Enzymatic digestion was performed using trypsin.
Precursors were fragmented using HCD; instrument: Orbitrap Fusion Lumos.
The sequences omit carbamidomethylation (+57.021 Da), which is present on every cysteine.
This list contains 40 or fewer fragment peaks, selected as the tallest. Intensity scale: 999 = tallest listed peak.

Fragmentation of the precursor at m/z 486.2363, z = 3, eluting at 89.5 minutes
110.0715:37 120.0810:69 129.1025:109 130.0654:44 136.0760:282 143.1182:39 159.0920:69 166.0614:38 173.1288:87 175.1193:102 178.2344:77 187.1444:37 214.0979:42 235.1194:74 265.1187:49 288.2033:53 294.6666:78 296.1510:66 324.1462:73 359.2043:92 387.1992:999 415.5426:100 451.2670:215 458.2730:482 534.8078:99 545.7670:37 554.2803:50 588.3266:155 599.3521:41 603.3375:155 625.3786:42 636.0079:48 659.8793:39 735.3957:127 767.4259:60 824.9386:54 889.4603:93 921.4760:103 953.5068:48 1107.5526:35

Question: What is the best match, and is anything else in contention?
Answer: DPHWWFHYLR
Certainty: 0.99

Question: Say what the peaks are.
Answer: H immonium = 110.0715, F immonium = 120.0810, Y immonium = 136.0760, W immonium = 159.0920, y1 = 175.1193, y2 = 288.2033, y4(2+) = 294.6666, y8(3+) = 415.5426, y3 = 451.2670, y7-NH3(2+) = 545.7670, y7(2+) = 554.2803, y4 = 588.3266, y5 = 735.3957, y6 = 921.4760, y7 = 1107.5526